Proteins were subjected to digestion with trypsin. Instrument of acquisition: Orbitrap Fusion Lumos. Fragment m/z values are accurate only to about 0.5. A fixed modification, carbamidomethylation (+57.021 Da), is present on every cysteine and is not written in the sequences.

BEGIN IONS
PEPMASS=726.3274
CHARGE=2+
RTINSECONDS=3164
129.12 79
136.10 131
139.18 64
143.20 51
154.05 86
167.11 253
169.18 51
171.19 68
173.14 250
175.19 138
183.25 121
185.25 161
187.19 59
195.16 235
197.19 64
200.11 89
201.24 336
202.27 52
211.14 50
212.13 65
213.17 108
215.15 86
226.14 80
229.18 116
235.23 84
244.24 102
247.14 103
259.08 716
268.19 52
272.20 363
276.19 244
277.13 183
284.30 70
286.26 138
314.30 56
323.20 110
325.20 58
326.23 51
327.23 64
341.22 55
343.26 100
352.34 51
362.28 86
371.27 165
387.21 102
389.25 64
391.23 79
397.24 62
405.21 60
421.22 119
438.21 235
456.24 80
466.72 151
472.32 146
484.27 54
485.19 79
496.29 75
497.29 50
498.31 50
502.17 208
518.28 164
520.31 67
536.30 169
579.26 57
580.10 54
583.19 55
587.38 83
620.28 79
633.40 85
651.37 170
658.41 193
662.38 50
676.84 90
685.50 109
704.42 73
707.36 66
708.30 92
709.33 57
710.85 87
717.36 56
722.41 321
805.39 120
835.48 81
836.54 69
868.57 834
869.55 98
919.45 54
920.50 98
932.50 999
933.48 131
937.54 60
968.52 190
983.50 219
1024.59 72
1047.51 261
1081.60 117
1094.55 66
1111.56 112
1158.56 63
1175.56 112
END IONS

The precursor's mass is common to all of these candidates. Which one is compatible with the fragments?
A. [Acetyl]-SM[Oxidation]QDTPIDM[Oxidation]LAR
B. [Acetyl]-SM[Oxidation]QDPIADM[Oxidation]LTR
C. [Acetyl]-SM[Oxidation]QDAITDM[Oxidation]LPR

B; [Acetyl]-SM[Oxidation]QDPIADM[Oxidation]LTR.

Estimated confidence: 99%
Annotated peaks: 175.19 -> y1, 259.08 -> b2-18, 276.19 -> y2, 277.13 -> b2, 371.27 -> y3-18, 387.21 -> b3-18, 389.25 -> y3, 405.21 -> b3, 502.17 -> b4-18, 518.28 -> y4-18, 520.31 -> b4, 536.30 -> y4, 651.37 -> y5, 704.42 -> y6-18, 717.36 -> prec-18(2+), 722.41 -> y6, 835.48 -> y7, 932.50 -> y8, 933.48 -> y8+i, 1047.51 -> y9, 1175.56 -> y10